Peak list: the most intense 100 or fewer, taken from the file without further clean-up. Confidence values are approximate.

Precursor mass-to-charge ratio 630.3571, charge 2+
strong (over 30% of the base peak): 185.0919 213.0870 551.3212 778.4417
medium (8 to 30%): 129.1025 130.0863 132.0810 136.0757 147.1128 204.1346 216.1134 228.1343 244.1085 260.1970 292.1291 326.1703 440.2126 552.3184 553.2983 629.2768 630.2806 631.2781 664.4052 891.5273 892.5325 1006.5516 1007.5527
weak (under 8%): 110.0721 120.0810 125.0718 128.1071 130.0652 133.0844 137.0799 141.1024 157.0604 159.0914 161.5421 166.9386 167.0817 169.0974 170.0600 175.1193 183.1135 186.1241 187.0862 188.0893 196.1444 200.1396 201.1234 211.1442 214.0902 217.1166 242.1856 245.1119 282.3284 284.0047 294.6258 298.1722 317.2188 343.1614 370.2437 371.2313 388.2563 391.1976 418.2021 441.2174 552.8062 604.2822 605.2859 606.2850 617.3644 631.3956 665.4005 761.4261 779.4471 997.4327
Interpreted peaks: 147.1128 = y(1) +K | 260.1970 = y(2) +L | 388.2563 = y(3) +Q | 551.3212 = y(4) +Y | 664.4052 = y(5) +I | 778.4417 = y(6) +N | 891.5273 = y(7) +I | 1006.5516 = y(8) +D | 130.0863 = y(1)-NH3 | 242.1856 = y(2)-H2O | 370.2437 = y(3)-H2O | 371.2313 = y(3)-NH3 | 761.4261 = y(6)-NH3 | 129.1025 = a(1) | 326.1703 = internal-PDI | 343.1614 = internal-DIN | 391.1976 = internal-NIY | 440.2126 = internal-PDIN | 553.2983 = internal-PDINI | 136.0757 = imm. Y | 137.0799 = imm. Y isotope | 441.2174 = internal-PDIN isotope | 779.4471 = y(6) isotope | 892.5325 = y(7) isotope | 1007.5527 = y(8) isotope
Putative peptide: [Carbamyl]-LPDINIYQLK
Estimated probability: 90%
Modifications: carbamylation on the N-terminus
Monoisotopic mass: 1258.6921 Da
Share of listed intensity explained: 42%
Protein match: Histone-lysine N-methyltransferase SMYD3 (SMYD3, Q9H7B4)
Residues: 320-329

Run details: The sample was prepared from Homo sapiens. Cleaved with trypsin. Peptides were fragmented with HCD.